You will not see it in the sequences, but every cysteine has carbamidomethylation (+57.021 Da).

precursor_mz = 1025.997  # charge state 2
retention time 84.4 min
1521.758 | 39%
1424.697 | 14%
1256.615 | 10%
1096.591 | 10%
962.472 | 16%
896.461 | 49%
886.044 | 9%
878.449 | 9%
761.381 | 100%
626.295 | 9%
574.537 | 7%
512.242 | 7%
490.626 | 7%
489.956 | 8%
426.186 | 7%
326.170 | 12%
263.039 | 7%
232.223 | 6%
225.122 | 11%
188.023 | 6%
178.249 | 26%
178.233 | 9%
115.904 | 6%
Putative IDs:
1) [+42.0106]-SLTADPPACTVPAAGGASTHK, 0.90
PTMs: acetylation on the N-terminus
Formula: C86H139N25O31S
Intensity explained: 70%
Backbone bonds with an ion: 5 of 20
Organism: Caenorhabditis elegans
Observed mass: 2049.979 Da
Order not shown by the fragments: S1-D5, P7-A8, T10-V11, P12-K21
Fragment ions:
225.122  b2-H2O
326.170  b3-H2O
426.186  PPAC internal
512.242  b5-H2O
761.381  y16++
878.449  y10-H2O
896.461  y10
1096.591  y12
1256.615  y13
1424.697  y15
1521.758  y16

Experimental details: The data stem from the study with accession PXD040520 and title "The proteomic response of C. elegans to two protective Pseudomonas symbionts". Origin (species): Caenorhabditis elegans. The study asks how two protective Pseudomonas isolates from the natural C. elegans microbiota change the host proteome. Wild-type worms were raised on peptone-free medium plates with lawns of P. lurida MYb11, P. fluorescens MYb115 or the control E. coli OP50, and were harvested as young adults, with four biological replicates per diet. Recorded for this sample: material: whole body; genotype: wild type; treatment: Escherichia coli OP50 (control); time: 12 h post L4 (young adult); medium: peptone-free medium plates. Proteins were proteolysed with trypsin. The mass spectrometer used was Orbitrap Fusion Lumos, with HCD as the fragmentation method.